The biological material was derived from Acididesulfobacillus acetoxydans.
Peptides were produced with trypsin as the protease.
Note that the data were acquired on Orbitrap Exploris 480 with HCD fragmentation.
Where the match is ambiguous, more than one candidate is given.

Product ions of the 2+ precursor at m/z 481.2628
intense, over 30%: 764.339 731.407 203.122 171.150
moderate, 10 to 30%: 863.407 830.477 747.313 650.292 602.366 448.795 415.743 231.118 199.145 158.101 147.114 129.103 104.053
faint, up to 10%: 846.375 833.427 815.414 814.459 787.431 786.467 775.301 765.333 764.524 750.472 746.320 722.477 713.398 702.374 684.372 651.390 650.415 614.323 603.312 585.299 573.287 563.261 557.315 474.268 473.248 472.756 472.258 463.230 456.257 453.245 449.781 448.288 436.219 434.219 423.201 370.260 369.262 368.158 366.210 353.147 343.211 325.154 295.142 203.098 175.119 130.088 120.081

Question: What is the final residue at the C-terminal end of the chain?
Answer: Lysine (K)

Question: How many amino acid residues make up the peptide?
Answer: Residues: 8.

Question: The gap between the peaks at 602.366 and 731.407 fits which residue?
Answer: Peak-to-peak difference 129.041; matches glutamate (E), residue mass 129.043.

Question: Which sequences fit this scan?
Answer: MVEGRIEK (99%)

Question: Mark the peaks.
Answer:
  104.05 immonium M
  129.10 y1-H2O+
  130.09 y1-NH3+
  147.11 y1+
  203.12 a2+
  231.12 b2+
  366.21 y6++
  415.74 y7++
  456.26 int. EGRI
  472.26 prec-H2O++
  573.29 b5+
  602.37 y5+
  713.40 y6-H2O+
  731.41 y6+
  815.41 b7+
  830.48 y7+
Probably mixed in: VVNSEQMR (2+), giving y1+ 175.12, b2+ 199.15, y3+ 434.22, y4+ 563.26, y6+ 764.34, y7+ 863.41